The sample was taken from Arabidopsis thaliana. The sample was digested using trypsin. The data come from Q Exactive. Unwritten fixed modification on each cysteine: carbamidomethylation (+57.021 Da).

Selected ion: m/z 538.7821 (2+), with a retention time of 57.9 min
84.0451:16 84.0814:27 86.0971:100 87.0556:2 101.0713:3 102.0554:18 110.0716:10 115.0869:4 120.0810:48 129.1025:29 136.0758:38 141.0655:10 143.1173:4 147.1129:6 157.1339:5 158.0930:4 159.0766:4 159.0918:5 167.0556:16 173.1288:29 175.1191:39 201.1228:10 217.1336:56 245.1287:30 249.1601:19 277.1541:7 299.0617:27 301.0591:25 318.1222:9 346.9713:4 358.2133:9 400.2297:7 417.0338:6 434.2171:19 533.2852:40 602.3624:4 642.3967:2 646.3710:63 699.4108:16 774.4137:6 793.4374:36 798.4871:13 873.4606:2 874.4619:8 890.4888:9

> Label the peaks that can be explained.
* 175.1191 = y(1)
* 434.2171 = y(3)
* 533.2852 = y(4)
* 646.3710 = y(5)
* 793.4374 = y(6)
* 890.4888 = y(7)
* 158.0930 = y(1)-NH3
* 318.1222 = y(2)-NH3
* 873.4606 = y(7)-NH3
* 159.0766 = a(2)
* 217.1336 = int PF-CO
* 245.1287 = int PF
* 358.2133 = int PFL
* 86.0971 = imm(L/I)
* 120.0810 = imm(F)

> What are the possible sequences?
1. ADPFLVVCR (prob. 0.99)

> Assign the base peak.
Assignment for m/z 86.0971: imm(L/I), i.e. the immonium ion of leucine or isoleucine.

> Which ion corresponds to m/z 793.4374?
For m/z 793.4374, the assignment is y(6): the last 6 residues (FLVVCR), charge 1+.

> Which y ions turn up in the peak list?
y1, y3, y4, y5, y6 and y7.